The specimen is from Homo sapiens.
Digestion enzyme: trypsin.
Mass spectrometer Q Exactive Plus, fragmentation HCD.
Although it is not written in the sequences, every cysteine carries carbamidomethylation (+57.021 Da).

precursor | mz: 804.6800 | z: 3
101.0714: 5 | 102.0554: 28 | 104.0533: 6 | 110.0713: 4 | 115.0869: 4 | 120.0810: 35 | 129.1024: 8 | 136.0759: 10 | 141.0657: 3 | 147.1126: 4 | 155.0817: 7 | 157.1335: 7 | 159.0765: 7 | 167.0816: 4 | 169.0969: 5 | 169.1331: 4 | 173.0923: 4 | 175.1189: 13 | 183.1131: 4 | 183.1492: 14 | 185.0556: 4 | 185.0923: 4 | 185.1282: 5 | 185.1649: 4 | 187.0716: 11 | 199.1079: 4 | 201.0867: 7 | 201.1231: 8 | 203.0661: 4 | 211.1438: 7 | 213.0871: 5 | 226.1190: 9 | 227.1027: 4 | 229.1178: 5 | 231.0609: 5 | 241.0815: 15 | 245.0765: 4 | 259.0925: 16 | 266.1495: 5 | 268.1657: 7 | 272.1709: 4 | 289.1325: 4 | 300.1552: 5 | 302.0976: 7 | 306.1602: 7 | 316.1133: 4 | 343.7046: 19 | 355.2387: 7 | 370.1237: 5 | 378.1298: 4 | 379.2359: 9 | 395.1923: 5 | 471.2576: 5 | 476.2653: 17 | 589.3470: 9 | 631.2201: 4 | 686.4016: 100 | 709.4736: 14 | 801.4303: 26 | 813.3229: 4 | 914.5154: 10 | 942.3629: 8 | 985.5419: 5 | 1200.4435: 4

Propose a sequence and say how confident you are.
GEDAEES(ph)LEEEEALDPLGIMR (almost certain)

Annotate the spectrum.
102.06 → imm. E
104.05 → imm. M
157.13 → internal AL-CO
159.08 → a2
173.09 → internal AE-CO
175.12 → y1
183.15 → internal PL-CO
185.09 → internal DP-CO
185.13 → internal AL
187.07 → b2
201.09 → internal AE
201.12 → internal LD-CO
211.14 → internal PL
213.09 → internal DP
229.12 → internal LD
241.08 → internal EE-H2O
245.08 → internal ED
259.09 → internal EE
268.17 → internal PLG
289.13 → y2-NH3
300.16 → internal ALD
302.10 → b3
306.16 → y2
316.11 → internal EDA
343.70 → y6²⁺
476.27 → y4
589.35 → y5
631.22 → b6
686.40 → y6
801.43 → y7
813.32 → b8-H3PO4
914.52 → y8
942.36 → b9-H3PO4
985.54 → y9
1200.44 → b11-H3PO4

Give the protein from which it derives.
HCLS1-binding protein 3 (HS1BP3, Q53T59), residues 188 to 208.